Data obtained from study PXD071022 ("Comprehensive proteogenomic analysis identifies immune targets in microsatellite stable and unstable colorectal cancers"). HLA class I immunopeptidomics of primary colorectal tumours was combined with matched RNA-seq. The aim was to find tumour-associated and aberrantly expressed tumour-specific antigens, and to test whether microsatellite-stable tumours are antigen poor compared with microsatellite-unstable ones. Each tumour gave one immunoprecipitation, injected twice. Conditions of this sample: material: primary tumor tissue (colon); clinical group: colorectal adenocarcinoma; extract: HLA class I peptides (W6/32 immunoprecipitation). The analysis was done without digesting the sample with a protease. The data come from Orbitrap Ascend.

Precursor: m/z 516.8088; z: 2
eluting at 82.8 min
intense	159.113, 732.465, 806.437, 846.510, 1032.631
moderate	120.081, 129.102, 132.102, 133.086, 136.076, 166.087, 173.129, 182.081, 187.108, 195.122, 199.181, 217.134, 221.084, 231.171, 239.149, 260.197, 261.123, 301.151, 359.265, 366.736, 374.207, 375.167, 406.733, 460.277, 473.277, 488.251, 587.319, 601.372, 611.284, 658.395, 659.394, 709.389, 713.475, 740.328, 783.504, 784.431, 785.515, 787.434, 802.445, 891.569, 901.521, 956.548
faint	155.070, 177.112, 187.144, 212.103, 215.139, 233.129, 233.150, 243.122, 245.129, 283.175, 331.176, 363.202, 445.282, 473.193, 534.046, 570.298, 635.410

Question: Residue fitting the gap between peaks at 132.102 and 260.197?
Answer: The gap amounts to 128.095; the matching residue is lysine (K) at residue mass 128.095.

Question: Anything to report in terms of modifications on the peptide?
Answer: No reportable modification.

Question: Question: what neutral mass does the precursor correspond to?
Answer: The value is 1031.603 Da, the product of (m/z − 1.00728) and 2.

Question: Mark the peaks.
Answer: y1 +L 132.102, y2 +K 260.197, y3 +V 359.265, y5 +YI 635.410, y6 +P 732.465, y6²⁺ 366.736, y7 +N 846.510, b2 +SV 187.108, b3 +N 301.151, b8 901.521, a2 159.113, int. PYI 374.207, int. NPY 375.167, int. PYIV 473.277, int. NPYI 488.251, int. PYIVK 601.372, immonium Y 136.076

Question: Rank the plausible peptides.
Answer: SVNPYIVKL
Est. probability: 99%

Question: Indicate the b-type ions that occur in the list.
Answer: b2, b3 and b8.

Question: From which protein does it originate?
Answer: Armadillo-like helical domain-containing protein 3 (ARMH3, Q5T2E6), residues 224 to 232.